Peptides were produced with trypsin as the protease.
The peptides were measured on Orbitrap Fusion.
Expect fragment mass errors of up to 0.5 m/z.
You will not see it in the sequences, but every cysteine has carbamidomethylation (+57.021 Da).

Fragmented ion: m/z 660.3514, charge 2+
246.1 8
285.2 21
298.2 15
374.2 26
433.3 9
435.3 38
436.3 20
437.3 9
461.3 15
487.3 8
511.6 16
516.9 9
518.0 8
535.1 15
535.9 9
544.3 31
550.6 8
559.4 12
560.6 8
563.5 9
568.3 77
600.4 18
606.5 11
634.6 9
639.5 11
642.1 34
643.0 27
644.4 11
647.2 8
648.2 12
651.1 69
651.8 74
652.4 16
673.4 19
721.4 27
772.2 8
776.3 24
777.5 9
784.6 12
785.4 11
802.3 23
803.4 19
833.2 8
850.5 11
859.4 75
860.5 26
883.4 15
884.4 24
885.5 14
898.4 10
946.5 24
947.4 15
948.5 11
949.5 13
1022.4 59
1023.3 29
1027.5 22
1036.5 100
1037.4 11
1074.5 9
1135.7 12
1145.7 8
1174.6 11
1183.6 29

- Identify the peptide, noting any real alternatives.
  1. ALLYGEEGLQAR, probability 99%

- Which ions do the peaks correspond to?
  246.1,y2
298.2,b3
374.2,y3
433.3,a4
461.3,b4
487.3,y4
544.3,y5
568.3,y10++
647.2,b6
651.8,p-H2O++
673.4,y6
776.3,b7
802.3,y7
833.2,b8
859.4,y8
860.5,y8 isotope
946.5,b9
947.4,b9 isotope
1022.4,y9
1023.3,y9 isotope
1074.5,b10
1135.7,y10
1145.7,b11

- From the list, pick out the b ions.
  b3, b4, b6, b7, b8, b9, b10 and b11.

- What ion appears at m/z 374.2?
  m/z 374.2 is identified as y3, representing the last 3 residues (QAR), charge 1+.

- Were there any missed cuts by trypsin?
  There are none.

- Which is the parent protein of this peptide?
  Glycosyltransferase (KP509_29G011300, A0A8T2R682), residues 439 to 450; the same sequence is also encoded elsewhere (other genes: 1).